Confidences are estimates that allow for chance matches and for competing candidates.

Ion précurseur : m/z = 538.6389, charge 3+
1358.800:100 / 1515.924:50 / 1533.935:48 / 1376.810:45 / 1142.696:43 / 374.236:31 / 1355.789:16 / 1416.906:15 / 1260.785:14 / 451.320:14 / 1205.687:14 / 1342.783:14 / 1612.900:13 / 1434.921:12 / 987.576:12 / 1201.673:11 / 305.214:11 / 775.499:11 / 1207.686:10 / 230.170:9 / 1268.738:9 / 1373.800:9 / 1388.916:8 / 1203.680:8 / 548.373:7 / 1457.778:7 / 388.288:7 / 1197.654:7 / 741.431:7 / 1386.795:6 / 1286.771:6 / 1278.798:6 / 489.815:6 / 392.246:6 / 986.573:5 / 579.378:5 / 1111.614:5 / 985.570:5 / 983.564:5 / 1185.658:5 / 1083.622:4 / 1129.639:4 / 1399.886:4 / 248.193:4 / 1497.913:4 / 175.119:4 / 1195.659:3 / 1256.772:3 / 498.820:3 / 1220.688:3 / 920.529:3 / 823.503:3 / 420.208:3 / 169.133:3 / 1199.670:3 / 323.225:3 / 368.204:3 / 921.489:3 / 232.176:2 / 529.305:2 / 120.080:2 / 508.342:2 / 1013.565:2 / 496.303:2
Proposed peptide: (+304.21)-S(+79.97)PGGRPVQK(+304.21) (fairly confident, 90%)
PTMs: a TMTpro tag on the N-terminus, phosphorylation on S1 and a TMTpro tag on K9
Explained intensity: 13%
Cleavages seen: 4 of 8
Source protein: Mitochondrial fission regulator 2 (Mtfr2, Q8VED8)
Position in protein: 304-312
Taxon: Mus musculus
Annotated peaks:
cleaved tag: 305.214
b5(2+): 420.208
y1: 451.320
y2: 579.378
b5-H3PO4: 741.431
y4: 775.499
y8: 1142.696

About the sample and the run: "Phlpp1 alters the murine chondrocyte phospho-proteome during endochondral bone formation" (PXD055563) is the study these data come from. The sample analysed here came from Mus musculus. Recorded for this sample: material: chondrocytes; extract: phosphopeptide enriched (Fe-NTA); fraction: 11. Enzyme used for proteolysis: trypsin. The peptides were measured on Orbitrap Fusion Lumos.